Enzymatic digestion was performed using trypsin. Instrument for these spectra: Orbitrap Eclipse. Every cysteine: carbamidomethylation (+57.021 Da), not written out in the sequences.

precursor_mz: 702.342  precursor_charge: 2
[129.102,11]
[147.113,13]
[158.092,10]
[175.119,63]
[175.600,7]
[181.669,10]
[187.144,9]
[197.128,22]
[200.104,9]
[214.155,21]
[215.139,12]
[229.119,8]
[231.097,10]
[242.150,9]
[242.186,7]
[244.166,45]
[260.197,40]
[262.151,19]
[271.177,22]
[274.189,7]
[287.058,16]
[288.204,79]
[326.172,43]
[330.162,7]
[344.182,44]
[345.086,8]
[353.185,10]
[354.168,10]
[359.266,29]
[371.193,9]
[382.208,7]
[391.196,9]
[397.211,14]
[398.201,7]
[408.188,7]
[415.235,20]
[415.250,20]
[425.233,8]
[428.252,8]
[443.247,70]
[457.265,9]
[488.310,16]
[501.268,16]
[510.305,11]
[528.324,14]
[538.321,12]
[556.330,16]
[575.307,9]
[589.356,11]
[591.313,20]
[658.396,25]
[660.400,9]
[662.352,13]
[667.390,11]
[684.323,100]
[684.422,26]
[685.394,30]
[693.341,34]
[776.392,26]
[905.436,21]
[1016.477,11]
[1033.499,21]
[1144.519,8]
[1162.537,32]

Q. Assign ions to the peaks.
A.
m/z 175.12: y1
m/z 262.15: y2
m/z 391.20: y3
m/z 591.31: y5
m/z 662.35: y6
m/z 776.39: y7
m/z 905.44: y8
m/z 1033.50: y9
m/z 1162.54: y10
m/z 242.15: b2
m/z 371.19: b3
m/z 158.09: y1-17
m/z 1016.48: y9-17
m/z 1144.52: y10-18
m/z 353.19: b3-18
m/z 354.17: b3-17
m/z 214.16: a2
m/z 693.34: p-18^2

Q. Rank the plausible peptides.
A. QLEQENASLESR
Confidence: 99%

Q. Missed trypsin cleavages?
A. No, none.

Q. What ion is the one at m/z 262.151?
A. It is y2 at m/z 262.151: the last 2 residues (SR), charge 1+.

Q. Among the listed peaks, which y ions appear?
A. y1, y2, y3, y5, y6, y7, y8, y9 and y10.

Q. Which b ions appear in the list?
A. b2 and b3.